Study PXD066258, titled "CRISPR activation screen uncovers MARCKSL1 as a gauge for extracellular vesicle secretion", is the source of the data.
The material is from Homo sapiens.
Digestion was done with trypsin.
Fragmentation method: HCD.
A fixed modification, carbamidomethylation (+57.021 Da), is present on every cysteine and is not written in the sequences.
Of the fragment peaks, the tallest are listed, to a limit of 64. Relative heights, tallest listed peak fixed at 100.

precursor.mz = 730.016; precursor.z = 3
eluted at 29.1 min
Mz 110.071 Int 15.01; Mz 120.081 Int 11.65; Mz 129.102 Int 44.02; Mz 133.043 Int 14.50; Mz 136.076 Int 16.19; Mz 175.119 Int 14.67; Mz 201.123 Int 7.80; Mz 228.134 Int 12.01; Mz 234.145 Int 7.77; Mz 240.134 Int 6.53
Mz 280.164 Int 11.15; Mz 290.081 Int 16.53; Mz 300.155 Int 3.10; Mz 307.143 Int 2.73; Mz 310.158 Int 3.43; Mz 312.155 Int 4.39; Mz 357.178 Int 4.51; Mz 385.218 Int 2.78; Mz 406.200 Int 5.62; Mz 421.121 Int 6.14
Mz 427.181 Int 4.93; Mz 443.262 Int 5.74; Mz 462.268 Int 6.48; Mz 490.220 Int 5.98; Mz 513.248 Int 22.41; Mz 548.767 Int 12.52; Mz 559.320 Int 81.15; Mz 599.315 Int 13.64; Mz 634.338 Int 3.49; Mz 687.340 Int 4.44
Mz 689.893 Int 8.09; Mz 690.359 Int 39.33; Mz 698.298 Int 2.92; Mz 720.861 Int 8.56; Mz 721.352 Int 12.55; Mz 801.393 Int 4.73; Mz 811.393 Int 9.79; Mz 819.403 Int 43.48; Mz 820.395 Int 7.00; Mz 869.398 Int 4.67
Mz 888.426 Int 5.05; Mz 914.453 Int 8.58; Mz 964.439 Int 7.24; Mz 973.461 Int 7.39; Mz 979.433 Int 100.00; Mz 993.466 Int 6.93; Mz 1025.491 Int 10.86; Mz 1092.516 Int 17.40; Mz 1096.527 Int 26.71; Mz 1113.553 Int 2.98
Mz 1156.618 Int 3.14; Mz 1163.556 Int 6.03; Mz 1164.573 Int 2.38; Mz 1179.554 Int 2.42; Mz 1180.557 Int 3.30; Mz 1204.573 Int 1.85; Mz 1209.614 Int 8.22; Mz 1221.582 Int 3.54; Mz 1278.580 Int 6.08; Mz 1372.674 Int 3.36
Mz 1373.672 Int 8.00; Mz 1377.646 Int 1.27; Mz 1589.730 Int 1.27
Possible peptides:
#1 LNEKNPDVDAICEMPSLSR (confident)
Explained intensity: 69%
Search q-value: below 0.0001
Protein: DNA excision repair protein ERCC-6-like (ERCC6L, Q2NKX8)
Observed mass: 2187.026 Da
Stretches of unproven order: L1-N2, K4-N5, P6-D7, S16-S18
Peak identities: Imm-C(cam) = 133.043; y1 = 175.119; internal-SL = 201.123; b2 = 228.134; y5²⁺ = 280.164; internal-CE = 290.081; internal-DAI = 300.155; internal-PDV = 312.155; b3 = 357.178; b7²⁺ = 406.200; internal-CEM = 421.121; internal-PDVD = 427.181; y4 = 462.268; y8²⁺ = 490.220; b9²⁺ = 513.248; b10²⁺ = 548.767; y5 = 559.320; b5 = 599.315; y6 = 690.359; y7-H2O = 801.393; b7 = 811.393; y7 = 819.403; y8 = 979.433; b9 = 1025.491; y9 = 1092.516; b10 = 1096.527; y10 = 1163.556; b11 = 1209.614; y11 = 1278.580; y12 = 1377.646; y14 = 1589.730